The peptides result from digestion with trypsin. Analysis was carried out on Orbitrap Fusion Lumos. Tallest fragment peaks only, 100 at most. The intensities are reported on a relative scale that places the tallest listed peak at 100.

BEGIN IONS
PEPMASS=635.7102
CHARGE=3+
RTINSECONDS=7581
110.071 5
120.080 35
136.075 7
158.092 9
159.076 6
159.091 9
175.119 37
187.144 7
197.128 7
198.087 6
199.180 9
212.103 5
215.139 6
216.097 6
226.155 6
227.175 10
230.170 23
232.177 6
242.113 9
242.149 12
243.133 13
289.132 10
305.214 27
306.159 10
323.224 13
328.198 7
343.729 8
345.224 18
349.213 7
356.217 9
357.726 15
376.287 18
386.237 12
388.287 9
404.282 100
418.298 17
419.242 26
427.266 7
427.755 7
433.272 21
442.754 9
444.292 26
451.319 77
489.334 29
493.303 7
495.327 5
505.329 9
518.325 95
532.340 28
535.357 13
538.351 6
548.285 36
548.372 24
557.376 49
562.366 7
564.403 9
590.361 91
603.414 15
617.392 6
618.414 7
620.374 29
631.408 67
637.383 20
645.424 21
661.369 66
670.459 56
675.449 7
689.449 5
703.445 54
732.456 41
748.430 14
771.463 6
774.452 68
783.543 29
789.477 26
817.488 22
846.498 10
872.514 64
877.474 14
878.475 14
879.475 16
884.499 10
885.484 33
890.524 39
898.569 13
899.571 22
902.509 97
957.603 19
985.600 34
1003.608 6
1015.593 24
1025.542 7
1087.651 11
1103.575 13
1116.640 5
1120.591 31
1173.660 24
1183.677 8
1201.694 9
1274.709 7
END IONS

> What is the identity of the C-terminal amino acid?
R = arginine.

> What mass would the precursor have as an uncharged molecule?
The neutral mass is 1904.109 Da, from (m/z − 1.00728) × 3.

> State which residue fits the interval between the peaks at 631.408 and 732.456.
The match is threonine (T): gap 101.048, residue mass 101.048.

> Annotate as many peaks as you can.
175.12: y1+, 306.16: y2+, 419.24: y3+, 548.29: y4+, 661.37: y5+, 774.45: y6+, 902.51: y7+, 1015.59: y8+, 1116.64: y9+, 1173.66: y10+, 1274.71: y11+, 404.28: b1+, 518.33: b2+, 631.41: b3+, 732.46: b4+, 789.48: b5+, 890.52: b6+, 1003.61: b7+, 158.09: y1-NH3+, 289.13: y2-NH3+, 884.50: y7-H2O+, 885.48: y7-NH3+, 442.75: y7-H2O++, 771.46: b5-H2O+, 872.51: b6-H2O+, 985.60: b7-H2O+, 376.29: a1+, 603.41: a3+, 159.08: internal-TG, 187.14: internal-LT-CO, 197.13: internal-LT-H2O, 199.18: internal-LL-CO, 215.14: internal-LT, 227.18: internal-LL, 242.15: internal-IQ, 243.13: internal-LE, 356.22: internal-LLE, 305.21: whole tag

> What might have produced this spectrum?
(tmtpro)-VNLTGTIQLLEIMR
Confidence: 99%
Alternative assignments: none close
Further peaks fit a co-eluting peptide: (tmtpro)-VWINTSDIILVGLR, 3+, precursor 635.05. Ions: 345.22: y3+, 444.29: y4+, 557.38: y5+, 590.36: b2+, 670.46: y6+, 703.45: b3+, 783.54: y7+, 817.49: b4+, 898.57: y8+, 1120.59: b7+